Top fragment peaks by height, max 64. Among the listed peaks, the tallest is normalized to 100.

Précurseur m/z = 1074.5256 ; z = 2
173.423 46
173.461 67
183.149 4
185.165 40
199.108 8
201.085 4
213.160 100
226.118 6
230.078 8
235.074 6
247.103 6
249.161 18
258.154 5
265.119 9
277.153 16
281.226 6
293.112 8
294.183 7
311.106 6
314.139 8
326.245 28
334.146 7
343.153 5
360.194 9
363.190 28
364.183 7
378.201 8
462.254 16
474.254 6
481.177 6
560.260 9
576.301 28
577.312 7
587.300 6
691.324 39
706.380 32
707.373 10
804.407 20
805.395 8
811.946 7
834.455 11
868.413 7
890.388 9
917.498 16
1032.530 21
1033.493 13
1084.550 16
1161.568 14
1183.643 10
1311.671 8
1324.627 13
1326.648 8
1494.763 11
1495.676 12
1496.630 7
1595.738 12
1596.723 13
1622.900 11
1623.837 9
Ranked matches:
* IVIYTSM(+15.99)YEDIIDNVSEK: 99%
Modified residues: oxidation on M7; Mass error: +1.0 ppm; Intensity explained: 53%; Bond coverage: 11 of 17; Residues the ladder does not order: I1-V2, Y4-M7, S16-K18
Peak annotations:
173.423 46 "?"
173.461 67 "?"
183.149 4 "?"
185.165 40 "a_2"
199.108 8 "?"
201.085 4 "?"
213.160 100 "b_2"
226.118 6 "?"
230.078 8 "int. DN"
235.074 6 "int. SM(+15.99)"
247.103 6 "?"
249.161 18 "int. IY-28"
258.154 5 "?"
265.119 9 "int. YT"
277.153 16 "int. IY"
281.226 6 "?"
293.112 8 "int. YE"
294.183 7 "?"
311.106 6 "int. M(+15.99)Y"
314.139 8 "?"
326.245 28 "b_3"
334.146 7 "?"
343.153 5 "?"
360.194 9 "int. IYT-18"
363.190 28 "y_3"
364.183 7 "?"
378.201 8 "int. IYT"
462.254 16 "y_4"
474.254 6 "?"
481.177 6 "?"
560.260 9 "?"
576.301 28 "y_5"
577.312 7 "?"
587.300 6 "?"
691.324 39 "y_6"
706.380 32 "?"
707.373 10 "?"
804.407 20 "y_7"
805.395 8 "?"
811.946 7 "?"
834.455 11 "?"
868.413 7 "?"
890.388 9 "?"
917.498 16 "y_8"
1032.530 21 "y_9"
1033.493 13 "?"
1084.550 16 "?"
1161.568 14 "y_10"
1183.643 10 "?"
1311.671 8 "?"
1324.627 13 "y_11"
1326.648 8 "b_11-18"
1494.763 11 "?"
1495.676 12 "?"
1496.630 7 "?"
1595.738 12 "y_14-64"
1596.723 13 "?"
1622.900 11 "?"
1623.837 9 "?"

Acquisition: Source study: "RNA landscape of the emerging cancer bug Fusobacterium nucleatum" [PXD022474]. In terms of species, the sample is from Fusobacterium nucleatum subsp. nucleatum ATCC 23726. Sample conditions: strain: ATCC 23726. Protease used: trypsin. Fragmentation by HCD; spectra measured on Orbitrap Fusion.